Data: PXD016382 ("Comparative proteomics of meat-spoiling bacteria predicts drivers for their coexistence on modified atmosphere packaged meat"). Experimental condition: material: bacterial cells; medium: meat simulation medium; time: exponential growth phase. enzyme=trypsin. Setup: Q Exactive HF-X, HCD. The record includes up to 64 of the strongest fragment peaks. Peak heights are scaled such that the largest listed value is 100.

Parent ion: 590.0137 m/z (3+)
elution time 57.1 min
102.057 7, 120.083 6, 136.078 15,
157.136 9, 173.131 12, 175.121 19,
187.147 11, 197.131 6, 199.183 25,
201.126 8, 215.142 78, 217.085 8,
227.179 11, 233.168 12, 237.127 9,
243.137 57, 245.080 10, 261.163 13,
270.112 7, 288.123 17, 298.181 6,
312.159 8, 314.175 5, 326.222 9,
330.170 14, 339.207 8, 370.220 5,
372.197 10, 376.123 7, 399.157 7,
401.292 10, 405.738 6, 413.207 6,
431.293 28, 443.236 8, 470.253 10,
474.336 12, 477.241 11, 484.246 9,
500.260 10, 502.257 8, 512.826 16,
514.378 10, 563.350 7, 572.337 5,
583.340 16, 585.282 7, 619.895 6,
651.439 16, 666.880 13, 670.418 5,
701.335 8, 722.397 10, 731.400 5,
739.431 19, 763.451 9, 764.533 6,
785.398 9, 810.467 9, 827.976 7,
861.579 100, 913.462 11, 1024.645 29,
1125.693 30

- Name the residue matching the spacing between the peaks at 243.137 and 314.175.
  Difference 71.038, in line with alanine (A) (residue mass 71.037).

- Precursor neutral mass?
  Using (m/z − 1.00728) × 3, the mass is 1767.019 Da.

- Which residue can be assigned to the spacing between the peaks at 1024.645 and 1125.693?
  Gap 101.048: threonine (T), residue mass 101.048.

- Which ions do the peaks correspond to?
  y(1) (175.12); y(3) (401.29); y(4) (514.38); y(5) (651.44); y(5)++ (326.22); y(7) (861.58); y(7)++ (431.29); y(8) (1024.65); y(8)++ (512.83); y(9) (1125.69); y(9)++ (563.35); y(10)++ (619.90); y(11)++ (670.42); y(13)++ (763.45); y(14)++ (827.98); b(2) (243.14); b(3) (314.18); a(2) (215.14); II-CO internal (199.18); DT internal (217.09); II internal (227.18); ADT-H2O internal (270.11); ADT internal (288.12); DTL-H2O internal (312.16); DTL internal (330.17); imm E (102.06); imm Y (136.08)

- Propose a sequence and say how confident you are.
  1. IEADTLTYPIHIIIR | 98%

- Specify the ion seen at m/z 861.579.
  That peak, m/z 861.579, is y(7): the last 7 residues (PIHIIIR), charge 1+.

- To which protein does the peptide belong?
  Metal-dependent carboxypeptidase (MX635_11445, A0AAW8REU4, Carnobacterium divergens), residues 348 to 362 (not unique: other genes encoding it, 2).

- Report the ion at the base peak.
  m/z 861.579 corresponds to y(7), i.e. the last 7 residues (PIHIIIR), charge 1+.

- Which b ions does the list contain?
  b2 and b3.